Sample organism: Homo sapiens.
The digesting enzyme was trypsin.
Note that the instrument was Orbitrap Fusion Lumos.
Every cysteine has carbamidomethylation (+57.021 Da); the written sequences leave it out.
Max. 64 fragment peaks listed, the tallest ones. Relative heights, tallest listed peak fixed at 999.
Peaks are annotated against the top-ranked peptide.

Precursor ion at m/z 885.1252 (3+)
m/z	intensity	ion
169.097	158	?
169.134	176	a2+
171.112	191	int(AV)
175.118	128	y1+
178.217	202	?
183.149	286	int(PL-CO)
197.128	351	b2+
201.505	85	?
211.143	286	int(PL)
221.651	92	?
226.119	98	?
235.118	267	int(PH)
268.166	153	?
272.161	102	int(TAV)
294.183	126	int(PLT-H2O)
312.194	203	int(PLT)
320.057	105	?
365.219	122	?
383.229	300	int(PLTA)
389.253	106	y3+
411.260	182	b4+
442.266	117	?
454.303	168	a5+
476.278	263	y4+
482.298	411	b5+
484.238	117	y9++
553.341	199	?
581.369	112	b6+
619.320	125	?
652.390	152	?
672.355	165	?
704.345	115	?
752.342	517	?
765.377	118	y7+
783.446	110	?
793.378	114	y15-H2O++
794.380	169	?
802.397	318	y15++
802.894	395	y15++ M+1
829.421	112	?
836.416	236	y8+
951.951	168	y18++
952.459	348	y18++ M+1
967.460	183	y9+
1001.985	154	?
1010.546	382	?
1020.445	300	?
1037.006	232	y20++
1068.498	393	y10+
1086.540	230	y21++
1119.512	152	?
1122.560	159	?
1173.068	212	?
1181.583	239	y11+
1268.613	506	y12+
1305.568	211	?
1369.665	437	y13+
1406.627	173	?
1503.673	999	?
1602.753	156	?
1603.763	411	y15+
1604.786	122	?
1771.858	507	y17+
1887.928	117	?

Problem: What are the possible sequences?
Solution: VPLTAVAVMPAPHTSITMASSDSTLR
Confidence: high, 99%
Competing matches: none close
Further peaks fit a co-eluting peptide: APVPTGEVYFADSFDR (2+, m/z 885.92): 169.097 -> b2+ | 268.166 -> b3+ | 365.219 -> b4+ | 1020.445 -> y8+ | 1119.512 -> y9+ | 1305.568 -> y11+ | 1406.627 -> y12+ | 1503.673 -> y13+ | 1602.753 -> y14+